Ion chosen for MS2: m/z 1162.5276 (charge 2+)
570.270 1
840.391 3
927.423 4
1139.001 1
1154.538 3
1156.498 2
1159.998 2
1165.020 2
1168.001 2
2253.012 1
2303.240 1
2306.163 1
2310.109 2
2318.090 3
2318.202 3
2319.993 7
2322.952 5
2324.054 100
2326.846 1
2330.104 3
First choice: C(pam)PVAQLEQDDQVSPSSTFC(pam)K (prob. 60%)
Precursor neutral mass: 2323.041 Da
Annotated peaks:
570.270 1 b5
840.391 3 y7
927.423 4 y8
1139.001 1 unknown
1154.538 3 y10
1156.498 2 unknown
1159.998 2 unknown
1165.020 2 unknown
1168.001 2 unknown
2253.012 1 unknown
2303.240 1 unknown
2306.163 1 unknown
2310.109 2 unknown
2318.090 3 unknown
2318.202 3 unknown
2319.993 7 unknown
2322.952 5 unknown
2324.054 100 prec
2326.846 1 unknown
2330.104 3 unknown

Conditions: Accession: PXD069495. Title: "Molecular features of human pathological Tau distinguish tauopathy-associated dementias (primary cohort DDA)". The origin of the sample is Homo sapiens. Sample conditions: material: cerebral cortex; clinical group: chronic traumatic encephalopathy; extract: sarkosyl-insoluble fraction. The enzyme used for digestion was trypsin. The measurements were made on timsTOF Pro.